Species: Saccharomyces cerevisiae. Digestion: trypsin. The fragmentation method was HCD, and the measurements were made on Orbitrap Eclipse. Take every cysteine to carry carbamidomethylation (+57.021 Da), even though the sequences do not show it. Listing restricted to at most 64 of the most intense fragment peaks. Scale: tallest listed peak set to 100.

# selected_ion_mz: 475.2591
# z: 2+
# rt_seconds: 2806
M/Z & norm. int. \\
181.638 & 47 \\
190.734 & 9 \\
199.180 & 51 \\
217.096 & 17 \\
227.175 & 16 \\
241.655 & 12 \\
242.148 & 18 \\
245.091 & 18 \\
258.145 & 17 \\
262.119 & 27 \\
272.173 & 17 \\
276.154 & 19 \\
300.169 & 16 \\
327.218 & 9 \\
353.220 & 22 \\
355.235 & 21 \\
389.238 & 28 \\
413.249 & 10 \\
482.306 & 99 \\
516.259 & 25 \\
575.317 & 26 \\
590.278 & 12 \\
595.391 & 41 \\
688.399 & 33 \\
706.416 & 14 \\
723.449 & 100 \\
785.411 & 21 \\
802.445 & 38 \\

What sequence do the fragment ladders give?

For precursor m/z 475.2591 and charge 2+: neutral mass 948.504 Da.

y ladder, starting at 19.018 for water plus a proton, read from the C-terminus:
y2 276.154: +257.136 = possibly A + W, or E + K, or R + T
y3 389.238: +113.084 = L/I
y4 575.317: +186.079 = W
y5 688.399: +113.082 = L/I
y6 802.445: +114.046 = N
Interval from the last y ion to the full peptide (MH+): 147.07 = F

These steps get as far as FNLWL(257.136 Da), leaving the gaps open. L stands for leucine or isoleucine, which have the same mass.

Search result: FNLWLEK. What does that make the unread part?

- EK: calculated 257.138, observed 257.136
The whole peptide comes to 948.507 Da, against 948.504 measured.

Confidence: 99%
Peaks accounted for: 245.091 b_2-NH3; 258.145 y_2-H2O; 262.119 b_2; 276.154 y_2; 389.238 y_3; 575.317 y_4; 688.399 y_5; 802.445 y_6